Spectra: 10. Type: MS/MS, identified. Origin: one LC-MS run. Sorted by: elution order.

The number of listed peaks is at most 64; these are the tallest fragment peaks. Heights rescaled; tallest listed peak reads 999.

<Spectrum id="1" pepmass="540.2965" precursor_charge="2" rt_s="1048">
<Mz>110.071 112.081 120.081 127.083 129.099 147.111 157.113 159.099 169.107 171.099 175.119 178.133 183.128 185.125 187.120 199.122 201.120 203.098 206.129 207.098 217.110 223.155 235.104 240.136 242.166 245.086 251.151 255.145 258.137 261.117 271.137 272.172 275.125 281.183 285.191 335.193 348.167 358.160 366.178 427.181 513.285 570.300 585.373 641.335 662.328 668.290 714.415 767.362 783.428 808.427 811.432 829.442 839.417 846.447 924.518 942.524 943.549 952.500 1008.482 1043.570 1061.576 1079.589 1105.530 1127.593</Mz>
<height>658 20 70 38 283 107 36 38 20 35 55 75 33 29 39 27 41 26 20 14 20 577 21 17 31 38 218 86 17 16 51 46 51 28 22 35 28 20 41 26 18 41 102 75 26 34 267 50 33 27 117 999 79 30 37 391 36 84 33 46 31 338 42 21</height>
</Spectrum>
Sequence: HIDELSLPR
Probability correct: 99%
Peak assignments:
* 175.119 = y1
* 272.172 = y2
* 585.373 = y5
* 714.415 = y6
* 829.442 = y7
* 942.524 = y8
* 251.151 = b2
* 366.178 = b3
* 808.427 = b7
* 255.145 = y2-17
* 811.432 = y7-18
* 924.518 = y8-18
* 223.155 = a2
* 1079.589 = p
* 358.160 = IDE internal
* 110.071 = Imm-H

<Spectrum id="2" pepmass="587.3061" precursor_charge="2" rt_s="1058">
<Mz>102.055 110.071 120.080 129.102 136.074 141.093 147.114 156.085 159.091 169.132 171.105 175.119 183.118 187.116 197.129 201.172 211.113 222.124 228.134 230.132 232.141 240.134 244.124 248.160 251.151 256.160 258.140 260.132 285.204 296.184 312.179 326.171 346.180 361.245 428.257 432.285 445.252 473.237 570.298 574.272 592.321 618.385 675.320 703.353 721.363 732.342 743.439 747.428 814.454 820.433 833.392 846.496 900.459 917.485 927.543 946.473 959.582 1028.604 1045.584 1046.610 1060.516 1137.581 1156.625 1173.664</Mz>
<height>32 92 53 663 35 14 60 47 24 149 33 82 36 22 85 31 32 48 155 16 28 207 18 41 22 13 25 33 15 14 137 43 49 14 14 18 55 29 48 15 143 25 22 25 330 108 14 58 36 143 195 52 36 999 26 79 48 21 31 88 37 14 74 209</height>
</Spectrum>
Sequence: INITGTFDHR
Probability correct: 99%
Peak assignments:
* 175.119 = y1
* 312.179 = y2
* 574.272 = y4
* 675.320 = y5
* 732.342 = y6
* 833.392 = y7
* 946.473 = y8
* 1060.516 = y9
* 228.134 = b2
* 110.071 = Imm-H
* 120.080 = Imm-F

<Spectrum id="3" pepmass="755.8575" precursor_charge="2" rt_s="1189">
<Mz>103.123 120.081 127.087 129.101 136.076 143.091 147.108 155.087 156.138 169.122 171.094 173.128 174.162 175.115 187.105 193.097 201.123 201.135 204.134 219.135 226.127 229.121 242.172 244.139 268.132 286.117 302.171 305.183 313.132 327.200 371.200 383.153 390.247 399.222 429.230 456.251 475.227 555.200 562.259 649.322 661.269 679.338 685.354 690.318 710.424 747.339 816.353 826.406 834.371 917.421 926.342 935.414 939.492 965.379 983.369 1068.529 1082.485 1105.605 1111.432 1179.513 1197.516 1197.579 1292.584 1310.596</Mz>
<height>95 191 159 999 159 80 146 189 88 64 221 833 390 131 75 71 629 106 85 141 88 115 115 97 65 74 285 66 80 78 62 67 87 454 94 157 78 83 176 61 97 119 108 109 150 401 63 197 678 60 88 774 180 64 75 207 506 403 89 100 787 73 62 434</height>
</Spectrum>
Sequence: TVIDFTSGQSGNER
Probability correct: 99%
Peak assignments:
* 475.227 = y4
* 562.259 = y5
* 690.318 = y6
* 747.339 = y7
* 834.371 = y8
* 935.414 = y9
* 1082.485 = y10
* 1197.516 = y11
* 1310.596 = y12
* 201.123 = b2
* 429.230 = b4
* 816.353 = y8-18
* 1179.513 = y11-18
* 1292.584 = y12-18
* 173.128 = a2
* 120.081 = Imm-F

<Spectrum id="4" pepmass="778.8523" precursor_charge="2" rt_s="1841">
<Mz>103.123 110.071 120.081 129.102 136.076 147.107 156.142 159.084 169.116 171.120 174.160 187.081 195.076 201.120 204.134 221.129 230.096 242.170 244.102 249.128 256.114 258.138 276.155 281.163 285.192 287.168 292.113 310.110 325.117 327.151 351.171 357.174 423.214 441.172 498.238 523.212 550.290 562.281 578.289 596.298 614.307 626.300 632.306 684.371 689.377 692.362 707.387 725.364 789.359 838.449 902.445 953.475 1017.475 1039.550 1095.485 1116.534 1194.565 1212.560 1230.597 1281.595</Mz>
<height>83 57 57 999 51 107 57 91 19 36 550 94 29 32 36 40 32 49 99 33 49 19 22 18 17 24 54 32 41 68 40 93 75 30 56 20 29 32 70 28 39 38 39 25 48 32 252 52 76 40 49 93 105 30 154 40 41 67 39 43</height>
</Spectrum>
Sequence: NPDNVDLYQFM(+15.99)GK
Probability correct: 90%
Peak assignments:
* 204.134 = y2
* 351.171 = y3
* 498.238 = y4
* 626.300 = y5
* 789.359 = y6
* 902.445 = y7
* 1017.475 = y8
* 1116.534 = y9
* 1230.597 = y10
* 441.172 = b4
* 129.102 = y1-18
* 725.364 = y6-64
* 838.449 = y7-64
* 953.475 = y8-64
* 1212.560 = y10-18
* 195.076 = b2-17
* 523.212 = b5-17
* 120.081 = Imm-F
* 136.076 = Imm-Y

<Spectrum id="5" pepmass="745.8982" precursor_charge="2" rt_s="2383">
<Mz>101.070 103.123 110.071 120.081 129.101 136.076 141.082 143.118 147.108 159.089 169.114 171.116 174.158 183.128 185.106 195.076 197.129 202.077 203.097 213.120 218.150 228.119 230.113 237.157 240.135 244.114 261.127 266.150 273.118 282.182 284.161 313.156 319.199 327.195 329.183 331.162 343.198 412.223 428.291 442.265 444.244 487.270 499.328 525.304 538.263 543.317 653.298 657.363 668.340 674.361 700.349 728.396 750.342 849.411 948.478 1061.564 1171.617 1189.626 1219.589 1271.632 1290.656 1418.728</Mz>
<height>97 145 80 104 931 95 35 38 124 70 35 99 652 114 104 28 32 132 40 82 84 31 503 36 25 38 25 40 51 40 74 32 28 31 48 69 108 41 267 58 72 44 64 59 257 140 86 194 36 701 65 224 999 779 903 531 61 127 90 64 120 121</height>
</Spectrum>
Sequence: VTTQLVVPDSFER
Probability correct: 99%
Peak assignments:
* 538.263 = y4
* 750.342 = y6
* 849.411 = y7
* 948.478 = y8
* 1061.564 = y9
* 1189.626 = y10
* 543.317 = b5
* 1171.617 = y10-18
* 284.161 = b3-18
* 412.223 = b4-18
* 525.304 = b5-18
* 197.129 = VP internal
* 230.113 = TQ internal
* 331.162 = TTQ internal
* 343.198 = TQL internal
* 442.265 = TQLV internal
* 444.244 = TTQL internal
* 101.070 = Imm-Q
* 120.081 = Imm-F

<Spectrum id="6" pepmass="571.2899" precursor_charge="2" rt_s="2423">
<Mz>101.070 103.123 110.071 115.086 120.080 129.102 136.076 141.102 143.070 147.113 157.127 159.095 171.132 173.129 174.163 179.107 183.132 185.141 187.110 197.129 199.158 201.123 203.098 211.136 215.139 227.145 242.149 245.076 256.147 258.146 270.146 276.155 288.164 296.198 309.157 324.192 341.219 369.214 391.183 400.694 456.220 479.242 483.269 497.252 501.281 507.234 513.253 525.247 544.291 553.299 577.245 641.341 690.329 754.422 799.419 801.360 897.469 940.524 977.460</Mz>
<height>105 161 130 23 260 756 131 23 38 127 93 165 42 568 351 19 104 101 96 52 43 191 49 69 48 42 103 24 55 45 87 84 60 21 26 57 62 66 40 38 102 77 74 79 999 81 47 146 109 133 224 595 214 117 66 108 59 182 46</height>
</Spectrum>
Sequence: (-17.03)-QVLQLGEDEK
Probability correct: 90%
Peak assignments:
* 147.113 = y1
* 276.155 = y2
* 391.183 = y3
* 577.245 = y5
* 690.329 = y6
* 324.192 = b3
* 129.102 = y1-18
* 258.146 = y2-18
* 801.360 = y7-17
* 400.694 = y7-18^2
* 977.460 = b9-18
* 296.198 = a3
* 101.070 = Imm-Q

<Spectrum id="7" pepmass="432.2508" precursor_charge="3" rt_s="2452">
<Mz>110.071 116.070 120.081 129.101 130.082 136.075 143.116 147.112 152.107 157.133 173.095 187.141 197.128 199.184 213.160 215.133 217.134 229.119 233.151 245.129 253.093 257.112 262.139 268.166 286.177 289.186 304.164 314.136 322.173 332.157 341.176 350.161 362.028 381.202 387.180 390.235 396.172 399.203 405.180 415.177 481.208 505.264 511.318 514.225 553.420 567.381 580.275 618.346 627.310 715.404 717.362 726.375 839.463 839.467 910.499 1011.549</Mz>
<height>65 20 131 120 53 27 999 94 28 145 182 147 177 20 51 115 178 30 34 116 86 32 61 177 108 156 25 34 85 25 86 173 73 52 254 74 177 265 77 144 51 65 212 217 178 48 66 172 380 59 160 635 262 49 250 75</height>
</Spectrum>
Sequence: GLLTAIVIDHDK
Probability correct: 99%
Peak assignments:
* 147.112 = y1
* 262.139 = y2
* 399.203 = y3
* 514.225 = y4
* 627.310 = y5
* 726.375 = y6
* 839.463 = y7
* 910.499 = y8
* 1011.549 = y9
* 129.101 = y1-18
* 143.116 = a2
* 213.160 = IV internal
* 229.119 = ID internal
* 253.093 = DH internal
* 268.166 = LTA-18 internal
* 286.177 = LTA internal
* 110.071 = Imm-H

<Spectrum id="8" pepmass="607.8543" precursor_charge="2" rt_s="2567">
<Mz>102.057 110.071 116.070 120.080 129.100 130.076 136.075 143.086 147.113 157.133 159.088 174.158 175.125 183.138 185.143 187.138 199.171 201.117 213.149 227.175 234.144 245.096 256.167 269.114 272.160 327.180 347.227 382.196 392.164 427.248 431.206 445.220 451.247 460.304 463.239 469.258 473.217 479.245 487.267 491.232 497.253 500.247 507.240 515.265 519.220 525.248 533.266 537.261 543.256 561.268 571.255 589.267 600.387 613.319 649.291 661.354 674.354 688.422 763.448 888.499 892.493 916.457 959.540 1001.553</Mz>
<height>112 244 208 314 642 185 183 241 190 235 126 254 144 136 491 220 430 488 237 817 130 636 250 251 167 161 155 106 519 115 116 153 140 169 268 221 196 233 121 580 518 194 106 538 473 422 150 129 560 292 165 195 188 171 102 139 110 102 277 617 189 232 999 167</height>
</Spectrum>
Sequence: AAIAEADILLSK
Probability correct: 90%
Peak assignments:
* 147.113 = y1
* 234.144 = y2
* 347.227 = y3
* 688.422 = y6
* 888.499 = y8
* 959.540 = y9
* 256.167 = b3

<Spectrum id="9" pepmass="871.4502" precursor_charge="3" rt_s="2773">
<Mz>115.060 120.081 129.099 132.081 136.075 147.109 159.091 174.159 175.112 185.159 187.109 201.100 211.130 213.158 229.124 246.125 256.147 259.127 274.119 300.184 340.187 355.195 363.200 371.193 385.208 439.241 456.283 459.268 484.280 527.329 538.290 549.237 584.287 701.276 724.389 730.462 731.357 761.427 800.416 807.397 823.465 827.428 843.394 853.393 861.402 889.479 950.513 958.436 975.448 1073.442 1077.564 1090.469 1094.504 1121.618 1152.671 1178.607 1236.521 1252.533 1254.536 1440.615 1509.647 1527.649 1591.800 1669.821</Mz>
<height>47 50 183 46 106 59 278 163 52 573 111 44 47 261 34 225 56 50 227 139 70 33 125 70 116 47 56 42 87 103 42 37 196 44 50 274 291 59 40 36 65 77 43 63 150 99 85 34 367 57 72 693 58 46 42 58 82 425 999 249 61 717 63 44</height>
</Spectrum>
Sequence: LAAEVPLEPTPSASATTSGASFPSVPK
Probability correct: 90%
Peak assignments:
* 527.329 = y5
* 761.427 = y7
* 889.479 = y9
* 1077.564 = y11
* 1178.607 = y12
* 1591.800 = y17
* 385.208 = b4
* 484.280 = b5
* 823.465 = b8
* 456.283 = a5
* 120.081 = Imm-F

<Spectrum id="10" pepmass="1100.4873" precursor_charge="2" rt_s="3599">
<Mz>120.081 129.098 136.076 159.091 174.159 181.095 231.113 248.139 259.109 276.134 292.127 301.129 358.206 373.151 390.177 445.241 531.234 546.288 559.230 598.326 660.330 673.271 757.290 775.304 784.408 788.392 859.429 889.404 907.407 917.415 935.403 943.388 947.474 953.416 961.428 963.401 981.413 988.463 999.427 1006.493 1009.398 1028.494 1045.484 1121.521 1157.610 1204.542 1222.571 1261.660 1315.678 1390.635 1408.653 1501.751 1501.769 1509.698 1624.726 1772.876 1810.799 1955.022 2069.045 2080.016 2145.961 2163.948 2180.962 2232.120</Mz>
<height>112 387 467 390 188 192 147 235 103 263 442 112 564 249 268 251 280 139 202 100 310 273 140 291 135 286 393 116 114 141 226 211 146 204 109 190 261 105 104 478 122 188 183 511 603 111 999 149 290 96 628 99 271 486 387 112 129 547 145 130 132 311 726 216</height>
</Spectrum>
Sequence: QFNWDTWTDFAQNTSPNK
Probability correct: 99%
Peak assignments:
* 358.206 = y3
* 445.241 = y4
* 546.288 = y5
* 660.330 = y6
* 788.392 = y7
* 859.429 = y8
* 1006.493 = y9
* 1121.521 = y10
* 1222.571 = y11
* 1408.653 = y12
* 1509.698 = y13
* 1624.726 = y14
* 1810.799 = y15
* 276.134 = b2
* 390.177 = b3
* 1390.635 = y12-18
* 259.109 = b2-17
* 373.151 = b3-17
* 559.230 = b4-17
* 673.271 = b5-18
* 775.304 = b6-17
* 248.139 = a2
* 301.129 = NW internal
* 120.081 = Imm-F
* 159.091 = Imm-W

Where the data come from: The proteins were cleaved with trypsin.